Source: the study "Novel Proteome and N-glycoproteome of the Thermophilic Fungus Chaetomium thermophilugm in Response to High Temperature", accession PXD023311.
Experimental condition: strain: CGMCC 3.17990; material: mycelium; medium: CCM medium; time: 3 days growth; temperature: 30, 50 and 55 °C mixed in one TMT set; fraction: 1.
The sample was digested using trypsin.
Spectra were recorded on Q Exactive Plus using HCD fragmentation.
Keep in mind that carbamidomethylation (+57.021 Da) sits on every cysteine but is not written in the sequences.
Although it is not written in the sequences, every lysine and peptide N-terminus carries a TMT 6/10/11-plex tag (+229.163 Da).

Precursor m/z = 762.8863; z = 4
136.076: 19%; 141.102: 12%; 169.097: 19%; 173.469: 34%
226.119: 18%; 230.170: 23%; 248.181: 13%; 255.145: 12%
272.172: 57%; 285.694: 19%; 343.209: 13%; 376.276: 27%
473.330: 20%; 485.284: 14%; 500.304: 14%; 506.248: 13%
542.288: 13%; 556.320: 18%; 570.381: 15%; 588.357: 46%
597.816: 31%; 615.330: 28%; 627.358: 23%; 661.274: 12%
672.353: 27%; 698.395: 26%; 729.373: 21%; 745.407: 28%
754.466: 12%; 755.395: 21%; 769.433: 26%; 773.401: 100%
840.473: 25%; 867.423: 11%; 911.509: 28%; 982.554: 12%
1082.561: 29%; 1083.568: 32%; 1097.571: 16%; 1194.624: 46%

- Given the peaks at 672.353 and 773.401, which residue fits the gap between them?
  The gap amounts to 101.048; the matching residue is threonine (T) at residue mass 101.048.

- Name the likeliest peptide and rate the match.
  AGAAN(deam)GTPPSSGPSSGINTPN(deam)AAAAAAAAAAPR (99%)

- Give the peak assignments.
  773.401 → b7
272.172 → y2
1194.624 → y14
597.816 → y14^2
615.330 → b5
745.407 → a7
911.509 → y11
672.353 → b6
698.395 → y8
769.433 → y9
840.473 → y10
230.170 → intact tag
627.358 → y7
755.395 → b7-H2O
169.097 → int AP
556.320 → y6
1097.571 → y13
500.304 → b4
485.284 → y5
343.209 → y3
255.145 → y2-NH3
982.554 → y12
141.102 → int AP-CO

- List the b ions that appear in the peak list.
  b4, b5, b6 and b7.